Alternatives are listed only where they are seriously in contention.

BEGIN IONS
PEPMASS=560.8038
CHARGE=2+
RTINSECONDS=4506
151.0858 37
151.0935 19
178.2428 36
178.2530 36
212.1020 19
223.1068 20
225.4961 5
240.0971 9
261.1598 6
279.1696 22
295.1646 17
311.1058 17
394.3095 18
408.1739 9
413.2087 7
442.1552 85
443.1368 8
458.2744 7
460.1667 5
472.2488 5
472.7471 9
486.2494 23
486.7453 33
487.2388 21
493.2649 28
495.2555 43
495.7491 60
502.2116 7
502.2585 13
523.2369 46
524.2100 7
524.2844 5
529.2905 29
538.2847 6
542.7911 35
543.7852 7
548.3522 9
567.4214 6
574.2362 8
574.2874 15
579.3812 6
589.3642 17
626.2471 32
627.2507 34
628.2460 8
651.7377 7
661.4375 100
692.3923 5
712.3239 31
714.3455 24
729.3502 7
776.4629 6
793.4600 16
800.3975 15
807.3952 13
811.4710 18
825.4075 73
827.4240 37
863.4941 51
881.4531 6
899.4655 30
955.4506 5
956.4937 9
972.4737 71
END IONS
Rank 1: QESDLRLFL
Conf.: 99%
Runners-up: -
Modified residues: none | Molecular formula: C50H81N13O16 | Calculated mass: 1119.5924 Da | Bonds covered: 7 of 8 | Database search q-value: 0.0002 | Order not shown by the fragments: Q1-E2
Peaks accounted for:
y2 +FL	279.1696
y4 +RL	548.3522
y5 +L	661.4375
y6 +D	776.4629
y7 +S	863.4941
b4	460.1667
b6 +LR	729.3502
b8^2+ +LF	495.2555
y2-H2O	261.1598
b2-H2O	240.0971
b4-H2O	442.1552
b4-NH3	443.1368
b6-NH3	712.3239
b7-NH3	825.4075
b7-NH3^2+	413.2087
b8-NH3	972.4737
b8-H2O^2+	486.2494
b8-NH3^2+	486.7453
SDLR internal	472.2488
Probable co-eluting peptide: M[Oxidation]YTKLFVGF (2+), giving y2 223.1068, b2 311.1058, b6 800.3975, y7 811.4710, b7 899.4655, b8 956.4937

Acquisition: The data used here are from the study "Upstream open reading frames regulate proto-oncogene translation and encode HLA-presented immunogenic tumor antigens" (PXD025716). Sample species: Homo sapiens. Conditions of this sample: material: CD34-enriched hematopoietic progenitor cells from mobilized blood; clinical group: benign (no hematological malignancy); extract: HLA class I peptides (W6/32 immunoaffinity); method: nano-LC-MS/MS, Orbitrap Fusion Lumos, CID, positive. The peptides under study were measured in the absence of a protease digestion step. Peptide fragmentation: CID.